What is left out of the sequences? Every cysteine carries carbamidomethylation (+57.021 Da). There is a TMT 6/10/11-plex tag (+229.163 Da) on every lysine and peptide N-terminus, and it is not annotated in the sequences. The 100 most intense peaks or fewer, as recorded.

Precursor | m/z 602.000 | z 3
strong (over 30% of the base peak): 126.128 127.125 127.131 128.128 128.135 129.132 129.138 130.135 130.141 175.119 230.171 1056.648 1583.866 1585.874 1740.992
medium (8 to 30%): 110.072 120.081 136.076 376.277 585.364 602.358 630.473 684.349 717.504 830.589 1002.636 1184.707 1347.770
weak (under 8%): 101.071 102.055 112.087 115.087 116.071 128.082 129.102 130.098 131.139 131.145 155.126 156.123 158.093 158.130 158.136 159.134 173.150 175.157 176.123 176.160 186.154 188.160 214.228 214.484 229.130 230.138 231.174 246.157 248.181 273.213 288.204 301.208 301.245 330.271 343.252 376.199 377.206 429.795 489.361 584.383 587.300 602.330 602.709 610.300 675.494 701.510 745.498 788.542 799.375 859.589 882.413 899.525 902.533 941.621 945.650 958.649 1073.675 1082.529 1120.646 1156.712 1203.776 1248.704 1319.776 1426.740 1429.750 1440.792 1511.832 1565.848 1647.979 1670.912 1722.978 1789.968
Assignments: 175.119 = y1, 246.157 = y2, 684.349 = y5, 799.375 = y6, 301.208 = b1, 745.498 = b3, 429.795 = b4^2, 1120.646 = b6, 1248.704 = b7, 158.093 = y1-17, 229.130 = y2-17, 376.199 = y3-17, 882.413 = y7-64, 1082.529 = y9-64, 941.621 = b5-64, 1056.648 = b6-64, 1184.707 = b7-64, 1347.770 = b8-64, 273.213 = a1, 630.473 = a2, 717.504 = a3, 101.071 = Q immonium, 112.087 = R-17 immonium, 120.081 = F immonium, 136.076 = Y immonium, 230.171 = cleaved tag, 126.128 = reporter, 127.125 = reporter, 127.131 = reporter, 128.128 = reporter, 128.135 = reporter, 129.132 = reporter, 129.138 = reporter, 130.135 = reporter, 130.141 = reporter, 131.139 = reporter, 131.145 = reporter, 176.123 = y1+i, 231.174 = cleaved tag+i
Rank 1: AKSLM(ox)DQYFAR (very high)
Modified residues: oxidation on M5; Intensity explained: 69%; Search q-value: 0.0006; Protein match: Eukaryotic translation initiation factor 4 gamma 2 (EIF4G2, P78344); Neutral mass: 1802.978 Da; Stretches of unproven order: K2-S3, Y8-F9

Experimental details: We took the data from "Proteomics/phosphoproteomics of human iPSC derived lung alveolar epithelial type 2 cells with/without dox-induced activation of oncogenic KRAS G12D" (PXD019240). The material is from Homo sapiens. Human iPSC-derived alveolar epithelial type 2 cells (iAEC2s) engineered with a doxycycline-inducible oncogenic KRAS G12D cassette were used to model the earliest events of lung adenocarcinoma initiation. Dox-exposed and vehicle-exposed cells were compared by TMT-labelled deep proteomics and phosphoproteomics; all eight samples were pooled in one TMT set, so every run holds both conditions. Sample details: strain: iPSC line with NKX2-1 GFP and SFTPC tdTomato reporters; material: iPSC-derived alveolar epithelial type 2 cells; genotype: doxycycline-inducible KRAS G12D in AAVS1; extract: whole proteome; tmt mix: doxycycline vs vehicle. Proteins were digested with trypsin. Tandem mass spectra were obtained on Q Exactive HF-X. The software merged each recognised isotope cluster into one peak at charge 1.